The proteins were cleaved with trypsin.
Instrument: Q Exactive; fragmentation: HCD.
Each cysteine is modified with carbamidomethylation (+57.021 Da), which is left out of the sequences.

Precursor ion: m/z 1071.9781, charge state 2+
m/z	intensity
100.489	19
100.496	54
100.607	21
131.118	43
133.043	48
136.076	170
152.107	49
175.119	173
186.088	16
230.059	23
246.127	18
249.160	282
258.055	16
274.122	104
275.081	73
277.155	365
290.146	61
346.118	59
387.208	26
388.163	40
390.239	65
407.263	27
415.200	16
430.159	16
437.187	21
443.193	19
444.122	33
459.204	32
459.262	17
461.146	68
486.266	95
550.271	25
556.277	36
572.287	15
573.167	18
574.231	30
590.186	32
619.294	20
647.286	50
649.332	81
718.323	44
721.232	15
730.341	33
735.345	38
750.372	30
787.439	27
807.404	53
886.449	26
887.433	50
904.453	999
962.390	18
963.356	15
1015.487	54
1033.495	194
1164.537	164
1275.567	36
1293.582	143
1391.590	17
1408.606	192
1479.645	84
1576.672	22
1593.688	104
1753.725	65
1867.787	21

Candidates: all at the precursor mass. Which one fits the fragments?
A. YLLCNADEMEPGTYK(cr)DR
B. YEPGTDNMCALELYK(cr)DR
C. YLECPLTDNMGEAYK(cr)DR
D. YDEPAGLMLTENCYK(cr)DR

A, namely YLLCNADEMEPGTYK(cr)DR.

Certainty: almost certain, 99%
Peak assignments:
* 175.119 = y1
* 290.146 = y2
* 486.266 = y3
* 649.332 = y4
* 750.372 = y5
* 807.404 = y6
* 904.453 = y7
* 1033.495 = y8
* 1164.537 = y9
* 1293.582 = y10
* 1408.606 = y11
* 1479.645 = y12
* 1593.688 = y13
* 1753.725 = y14
* 277.155 = b2
* 390.239 = b3
* 550.271 = b4
* 735.345 = b6
* 886.449 = y7-H2O
* 887.433 = y7-NH3
* 1015.487 = y8-H2O
* 1275.567 = y10-H2O
* 1391.590 = y11-NH3
* 1576.672 = y13-NH3
* 718.323 = b6-NH3
* 962.390 = b8-NH3
* 249.160 = a2
* 186.088 = NA internal
* 246.127 = LC-CO internal
* 274.122 = LC internal
* 275.081 = CN internal
* 346.118 = CNA internal
* 387.208 = LLC internal
* 388.163 = LCN internal
* 430.159 = NADE internal
* 459.204 = LCNA internal
* 461.146 = CNAD internal
* 730.341 = PGTYK(cr)D internal
* 133.043 = immonium C(cam)
* 136.076 = immonium Y